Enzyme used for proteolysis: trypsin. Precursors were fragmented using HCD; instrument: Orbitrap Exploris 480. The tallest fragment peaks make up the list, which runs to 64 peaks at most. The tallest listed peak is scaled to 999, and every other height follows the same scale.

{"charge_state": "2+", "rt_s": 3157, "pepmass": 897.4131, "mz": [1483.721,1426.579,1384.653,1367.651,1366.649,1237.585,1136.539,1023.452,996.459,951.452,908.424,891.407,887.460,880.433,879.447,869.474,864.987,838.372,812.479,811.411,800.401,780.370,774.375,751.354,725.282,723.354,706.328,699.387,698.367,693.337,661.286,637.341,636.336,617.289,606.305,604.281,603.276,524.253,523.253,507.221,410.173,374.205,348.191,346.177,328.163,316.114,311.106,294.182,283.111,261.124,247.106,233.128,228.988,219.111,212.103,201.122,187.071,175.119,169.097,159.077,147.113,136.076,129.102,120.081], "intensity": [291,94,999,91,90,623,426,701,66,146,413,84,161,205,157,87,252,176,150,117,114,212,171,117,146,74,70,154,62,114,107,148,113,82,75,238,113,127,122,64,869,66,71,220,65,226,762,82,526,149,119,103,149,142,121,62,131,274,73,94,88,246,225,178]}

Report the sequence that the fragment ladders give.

The precursor is at m/z 897.4131, its charge is 2+, and its neutral mass is 1792.812 Da.

y-ion series, C-terminus onward, starting at 19.018 (water plus a proton):
y1 175.119: +156.101 = R
y(n) 606.305: +431.186 = a gap (residues unknown)
y(n) 693.337: +87.032 = S
y(n) 780.370: +87.033 = S
y(n) 908.424: +128.054 = Q
y(n) 1023.452: +115.028 = D
y(n) 1136.539: +113.087 = L/I
y(n) 1237.585: +101.046 = T
y(n) 1384.653: +147.068 = F
y(n) 1483.721: +99.068 = V
Whole peptide (MH+) minus the last y ion: 310.10 = possibly M(+15.99) + Y

The b series goes from the N-terminus, and its starting value is a proton (1.007):
b2 311.106: +310.099 = possibly M(+15.99) + Y
b3 410.173: +99.067 = V

Together the steps give (310.099 Da)VFTLDQSS(431.186 Da)R, with each open stretch written as its mass. Any L could be I.

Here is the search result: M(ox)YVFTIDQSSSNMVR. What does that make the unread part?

310.099: M(ox)Y, 310.099 by calculation
431.186: SNMV, 431.184 by calculation
The peptide's calculated mass is 1792.812 Da.

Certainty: 99%
Peaks accounted for: 120.08 immonium F, 136.08 immonium Y, 175.12 y1, 247.11 b2-CH4SO, 283.11 a2, 311.11 b2, 346.18 b3-CH4SO, 348.19 internal VFT, 410.17 b3, 606.31 y5, 693.34 y6, 780.37 y7, 891.41 y8-NH3, 908.42 y8, 996.46 b8-H2O, 1023.45 y9, 1136.54 y10, 1237.59 y11, 1366.65 y12-H2O, 1367.65 y12-H2O 13C, 1384.65 y12, 1483.72 y13